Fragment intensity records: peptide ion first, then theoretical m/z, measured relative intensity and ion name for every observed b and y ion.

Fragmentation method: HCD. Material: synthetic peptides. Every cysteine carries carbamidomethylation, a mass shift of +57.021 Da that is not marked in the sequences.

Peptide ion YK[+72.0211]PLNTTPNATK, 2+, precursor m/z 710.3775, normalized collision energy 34
1056.568 10000 <y10>;
530.293 6016 <y5>;
364.187 3005 <b2>;
846.432 2455 <y8>;
528.788 1693 <y10 2+>;
959.516 1121 <y9>;
732.389 792 <y7>;
147.113 648 <y1>;
631.341 483 <y6>;
445.735 469 <b7 2+>;
248.160 343 <y2>

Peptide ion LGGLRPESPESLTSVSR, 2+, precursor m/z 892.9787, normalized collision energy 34
1288.638 10000 <y12>;
497.319 3684 <b5>;
1062.543 3611 <y10>;
175.119 3335 <y1>;
975.511 2771 <y9>;
723.415 2382 <b7>;
1036.542 2277 <b10>;
749.415 2063 <y7>;
878.458 1875 <y8>;
228.134 1727 <b3>;
562.291 1171 <b11 2+>;
1610.838 1167 <b16>;
1123.574 1113 <b11>;
1236.658 1074 <b12>;
810.447 899 <b8>;
1337.706 703 <b13>;
1523.806 682 <b15>;
1424.738 672 <b14>;
644.823 661 <y12 2+>;
779.415 650 <y14 2+>;
171.113 648 <b2>;
341.218 626 <b4>;
549.299 619 <y5>;
448.251 541 <y4>;
1191.585 533 <y11>;
836.437 433 <y16 2+>;
262.151 414 <y2>;
518.775 408 <b10 2+>;
618.833 395 <b12 2+>;
722.873 292 <y13 2+>;
662.383 287 <y6>

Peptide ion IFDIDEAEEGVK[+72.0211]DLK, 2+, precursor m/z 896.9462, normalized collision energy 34
376.187 10000 <b3>;
1304.622 6953 <y11>;
575.340 5249 <y4>;
1060.552 4841 <y9>;
731.430 4531 <y6>;
1532.733 3699 <y13>;
989.515 3508 <y8>;
860.472 3318 <y7>;
261.160 3313 <b2>;
1189.595 2551 <y10>;
375.224 2030 <y3>;
260.197 1719 <y2>;
1417.706 1638 <y12>;
147.113 1538 <y1>;
823.893 1459 <b14 2+>;
674.408 1004 <y5>;
604.298 540 <b5>;
1679.801 483 <y14>

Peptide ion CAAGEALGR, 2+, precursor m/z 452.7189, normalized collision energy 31
175.119 10000 <y1>;
673.363 3745 <y7>;
232.075 1709 <b2>;
602.326 1647 <y6>;
673.297 1333 <b7>;
232.140 900 <y2>;
303.112 802 <b3>;
744.400 717 <y8>;
416.262 685 <y4>;
345.224 449 <y3>;
545.304 449 <y5>;
560.213 23 <b6>;
337.185 15 <y7 2+>;
372.704 12 <y8 2+>

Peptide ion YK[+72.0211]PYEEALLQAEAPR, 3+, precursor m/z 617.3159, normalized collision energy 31
543.289 10000 <y5>;
671.347 8711 <y6>;
784.431 5967 <y7>;
838.414 5737 <b14 2+>;
175.119 5513 <y1>;
472.251 5156 <y4>;
343.209 4407 <y3>;
364.187 4143 <b2>;
272.172 3574 <y2>;
953.425 3442 <b7>;
590.300 3430 <b9 2+>;
753.345 3044 <b5>;
654.330 2578 <b10 2+>;
624.303 1981 <b4>;
377.176 1899 <b5 2+>;
882.388 1663 <b6>;
1066.509 1379 <b8>;
897.515 876 <y8>;
968.552 856 <y9>;
1226.638 823 <y11>;
336.177 665 <y6 2+>;
441.698 636 <b6 2+>;
392.719 330 <y7 2+>;
1179.593 231 <b9>;
743.880 208 <y13 2+>

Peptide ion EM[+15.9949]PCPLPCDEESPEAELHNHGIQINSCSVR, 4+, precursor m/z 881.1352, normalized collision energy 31
175.119 10000 <y1>;
277.085 7725 <b2>;
1261.072 3486 <y22 2+>;
963.468 1793 <y8>;
926.745 945 <y24 3+>;
274.187 759 <y2>;
761.371 670 <y13 2+>;
841.358 423 <b7>;
817.913 328 <y14 2+>;
882.434 313 <y15 2+>;
1389.614 300 <y24 2+>;
964.440 122 <y25 3+>

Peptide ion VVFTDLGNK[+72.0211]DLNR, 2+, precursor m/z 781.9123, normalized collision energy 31
888.453 10000 <y7>;
199.144 9531 <b2>;
402.246 2842 <y3>;
517.273 2778 <y4>;
1001.537 2454 <y8>;
831.432 2205 <y6>;
175.119 2189 <y1>;
289.162 1841 <y2>;
717.389 1594 <y5>;
346.213 1346 <b3>;
1116.564 1146 <y9>;
562.287 950 <b5>;
501.272 804 <y8 2+>;
447.260 570 <b4>;
609.310 344 <y10 2+>;
416.220 293 <y6 2+>;
1217.612 229 <y10>;
675.371 225 <b6>;
682.844 217 <y11 2+>;
732.378 163 <y12 2+>;
732.393 163 <b7>;
1046.552 119 <b9>;
846.436 94 <b8>;
558.786 93 <y9 2+>;
444.730 39 <y7 2+>;
1364.680 20 <y11>;
1463.749 7 <y12>

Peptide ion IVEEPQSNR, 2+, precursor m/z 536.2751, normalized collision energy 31
859.390 10000 <y7>;
601.305 8628 <y5>;
213.160 5605 <b2>;
730.348 3022 <y6>;
301.156 2727 <y5 2+>;
958.459 1573 <y8>;
342.202 1572 <b3>;
376.194 850 <y3>;
175.119 845 <y1>;
504.252 402 <y4>;
471.245 386 <b4>;
289.162 236 <y2>;
479.733 172 <y8 2+>;
430.199 44 <y7 2+>;
365.678 27 <y6 2+>;
696.356 20 <b6>;
252.630 5 <y4 2+>

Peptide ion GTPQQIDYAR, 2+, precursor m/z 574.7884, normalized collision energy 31
495.754 10000 <y8 2+>;
765.389 6895 <y6>;
637.330 3096 <y5>;
409.219 2878 <y3>;
893.448 2625 <y7>;
524.246 2397 <y4>;
990.500 1963 <y8>;
175.119 1527 <y1>;
159.076 1323 <b2>;
246.156 732 <y2>;
383.198 277 <y6 2+>;
447.227 267 <y7 2+>;
384.188 257 <b4>;
546.278 229 <y9 2+>;
512.246 136 <b5>;
256.129 87 <b3>;
903.421 79 <b8>;
625.330 49 <b6>;
319.169 39 <y5 2+>

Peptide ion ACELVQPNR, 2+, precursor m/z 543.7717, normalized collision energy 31
855.468 10000 <y7>;
386.215 8301 <y3>;
514.273 6963 <y4>;
613.342 6958 <y5>;
232.075 6113 <b2>;
726.426 5898 <y6>;
361.118 5386 <b3>;
175.119 4841 <y1>;
474.202 1709 <b4>;
508.253 918 <y8 2+>;
573.270 245 <b5>;
363.716 74 <y6 2+>